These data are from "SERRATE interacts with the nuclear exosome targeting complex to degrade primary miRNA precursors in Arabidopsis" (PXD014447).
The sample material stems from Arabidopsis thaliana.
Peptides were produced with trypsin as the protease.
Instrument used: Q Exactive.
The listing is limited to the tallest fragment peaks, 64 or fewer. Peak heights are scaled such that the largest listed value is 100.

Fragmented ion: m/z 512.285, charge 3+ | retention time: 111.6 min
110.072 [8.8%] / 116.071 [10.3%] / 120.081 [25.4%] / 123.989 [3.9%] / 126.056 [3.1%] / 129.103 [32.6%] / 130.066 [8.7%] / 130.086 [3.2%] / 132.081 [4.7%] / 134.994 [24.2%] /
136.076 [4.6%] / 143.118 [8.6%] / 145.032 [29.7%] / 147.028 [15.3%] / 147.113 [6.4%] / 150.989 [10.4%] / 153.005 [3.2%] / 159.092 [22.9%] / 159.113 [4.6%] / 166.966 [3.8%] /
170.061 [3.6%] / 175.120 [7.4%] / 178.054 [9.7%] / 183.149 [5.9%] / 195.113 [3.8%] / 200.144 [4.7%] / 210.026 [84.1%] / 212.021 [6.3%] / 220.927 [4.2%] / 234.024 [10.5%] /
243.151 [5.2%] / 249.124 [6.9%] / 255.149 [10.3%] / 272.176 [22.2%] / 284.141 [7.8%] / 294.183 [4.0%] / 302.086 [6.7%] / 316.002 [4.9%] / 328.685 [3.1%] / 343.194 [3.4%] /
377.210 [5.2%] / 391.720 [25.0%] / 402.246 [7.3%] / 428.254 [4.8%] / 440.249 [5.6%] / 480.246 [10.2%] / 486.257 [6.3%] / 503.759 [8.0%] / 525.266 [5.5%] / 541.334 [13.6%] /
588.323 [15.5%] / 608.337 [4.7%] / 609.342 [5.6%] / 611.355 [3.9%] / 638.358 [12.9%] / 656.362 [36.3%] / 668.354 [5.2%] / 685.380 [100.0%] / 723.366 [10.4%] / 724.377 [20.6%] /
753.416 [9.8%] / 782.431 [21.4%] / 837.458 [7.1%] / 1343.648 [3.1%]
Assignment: GLKELDPPPWLNR, probability 99%
PTMs: none
Molecular formula: C71H111N19O19
Intensity explained: 39%
Backbone bonds with an ion: 8 of 12
Peptide ends: one end was not made by the enzyme
Order not shown by the fragments: G1-E4, L11-N12
Peak labels: {"685.380": "y(5)", "656.362": "b(6)", "391.720": "y(6)(2+)", "159.092": "W immonium", "782.431": "y(6)", "588.323": "y(4)", "541.334": "b(5)", "638.358": "b(6)-H2O", "753.416": "b(7)", "143.118": "a(2)", "175.120": "y(1)", "402.246": "y(3)", "486.257": "int KELD", "440.249": "y(7)(2+)", "668.354": "y(5)-NH3", "377.210": "b(7)(2+)", "428.254": "b(4)", "343.194": "y(5)(2+)", "328.685": "b(6)(2+)"}